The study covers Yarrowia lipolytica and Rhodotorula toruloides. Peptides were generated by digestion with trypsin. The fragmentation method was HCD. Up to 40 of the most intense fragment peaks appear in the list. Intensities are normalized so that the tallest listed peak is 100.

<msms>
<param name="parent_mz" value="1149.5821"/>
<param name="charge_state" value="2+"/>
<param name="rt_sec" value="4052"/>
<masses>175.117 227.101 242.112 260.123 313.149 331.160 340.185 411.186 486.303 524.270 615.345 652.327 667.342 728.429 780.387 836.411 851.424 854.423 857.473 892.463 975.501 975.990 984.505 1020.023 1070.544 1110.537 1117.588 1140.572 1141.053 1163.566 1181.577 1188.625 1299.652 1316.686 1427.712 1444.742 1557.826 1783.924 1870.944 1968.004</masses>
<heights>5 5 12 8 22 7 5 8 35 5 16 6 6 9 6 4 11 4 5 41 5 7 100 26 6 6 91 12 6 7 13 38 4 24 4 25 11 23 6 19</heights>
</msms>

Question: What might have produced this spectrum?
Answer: SATAPSPELQQAPYEIEPLTR (confidence 99%)

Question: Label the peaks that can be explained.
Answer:
mz,ion
175.117,y1
227.101,PE internal
242.112,b3-H2O
260.123,b3
313.149,b4-H2O
331.160,b4
340.185,PEL internal
411.186,PSPE internal
486.303,y4
524.270,PSPEL internal
615.345,y5
652.327,PSPELQ internal
667.342,PELQQA internal
728.429,y6
836.411,b9-H2O
854.423,b9
857.473,y7
892.463,y15++
975.501,y17-H2O++
975.990,y17-NH3++
984.505,y17++
1020.023,y18++
1070.544,y19++
1110.537,b11
1117.588,y9
1140.572,precursor-H2O++
1163.566,b12-H2O
1181.577,b12
1188.625,y10
1299.652,y11-NH3
1316.686,y11
1427.712,y12-NH3
1444.742,y12
1557.826,y13
1783.924,y15
1870.944,y16
1968.004,y17

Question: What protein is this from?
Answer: 5'-deoxynucleotidase (FGENESH: predicted gene_9.340, A0A0K3CJM1, Rhodotorula toruloides), residues 566 to 586 (not unique: other genes encoding it, 1).

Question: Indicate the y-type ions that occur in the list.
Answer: y1, y4, y5, y6, y7, y9, y10, y11, y12, y13, y15, y16, y17, y18 and y19.

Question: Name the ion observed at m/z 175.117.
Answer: m/z 175.117 = y1; the last residue (R), charge 1+.